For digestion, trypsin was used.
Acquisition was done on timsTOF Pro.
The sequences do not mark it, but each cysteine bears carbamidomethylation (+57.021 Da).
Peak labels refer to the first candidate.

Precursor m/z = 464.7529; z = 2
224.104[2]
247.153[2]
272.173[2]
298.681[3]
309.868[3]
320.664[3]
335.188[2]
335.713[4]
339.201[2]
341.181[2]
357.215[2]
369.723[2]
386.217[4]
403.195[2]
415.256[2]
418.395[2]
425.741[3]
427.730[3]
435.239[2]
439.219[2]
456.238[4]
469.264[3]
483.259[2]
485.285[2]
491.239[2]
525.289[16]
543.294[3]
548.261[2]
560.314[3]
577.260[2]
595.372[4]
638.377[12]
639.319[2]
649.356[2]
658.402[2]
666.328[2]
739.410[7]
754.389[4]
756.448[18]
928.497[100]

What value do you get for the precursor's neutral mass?
From (m/z − 1.00728) × 2 we get 927.491 Da.

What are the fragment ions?
y2 +PR 272.173
y3 +N 386.217
y6 +TIR 756.448
b5 543.294
b7 +NP 754.389
y4-NH3 525.289
y5-NH3 638.377
y6-H2O++ 369.723
y7-NH3++ 427.730
b6-H2O 639.319
parent-NH3++ 456.238
parent 928.497
int TIRN 485.285

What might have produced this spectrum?
GDTIRNPR, 0.98

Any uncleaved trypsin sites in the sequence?
The sequence shows 1: after R5.